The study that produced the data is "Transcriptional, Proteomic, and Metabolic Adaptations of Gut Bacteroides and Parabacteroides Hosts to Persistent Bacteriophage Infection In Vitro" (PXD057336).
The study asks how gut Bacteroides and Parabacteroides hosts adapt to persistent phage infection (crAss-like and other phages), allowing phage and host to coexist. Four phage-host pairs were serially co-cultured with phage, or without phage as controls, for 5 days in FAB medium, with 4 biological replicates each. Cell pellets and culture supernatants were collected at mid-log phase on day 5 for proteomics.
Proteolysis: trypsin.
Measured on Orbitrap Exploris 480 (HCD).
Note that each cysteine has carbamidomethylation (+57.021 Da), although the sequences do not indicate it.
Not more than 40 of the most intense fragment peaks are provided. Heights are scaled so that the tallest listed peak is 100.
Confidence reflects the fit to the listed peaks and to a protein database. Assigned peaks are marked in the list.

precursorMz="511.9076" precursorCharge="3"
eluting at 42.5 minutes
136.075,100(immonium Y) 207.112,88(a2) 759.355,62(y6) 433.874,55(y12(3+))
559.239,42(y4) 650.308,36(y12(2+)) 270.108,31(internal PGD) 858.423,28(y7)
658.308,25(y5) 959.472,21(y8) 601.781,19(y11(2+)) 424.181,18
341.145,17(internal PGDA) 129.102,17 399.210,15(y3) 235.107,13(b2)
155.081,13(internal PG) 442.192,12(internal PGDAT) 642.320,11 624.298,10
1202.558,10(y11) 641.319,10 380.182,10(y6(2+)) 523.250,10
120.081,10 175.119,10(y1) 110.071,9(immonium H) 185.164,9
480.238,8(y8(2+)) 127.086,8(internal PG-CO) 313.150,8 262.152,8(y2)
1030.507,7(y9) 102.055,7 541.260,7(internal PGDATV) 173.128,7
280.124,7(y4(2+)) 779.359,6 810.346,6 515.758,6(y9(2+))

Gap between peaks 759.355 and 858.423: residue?
The gap comes to 99.068. The residue that fits is valine (V), residue mass 99.068.

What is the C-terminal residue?
Arginine, i.e. R.

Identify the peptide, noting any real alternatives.
AYPGDATVTVCHSR, high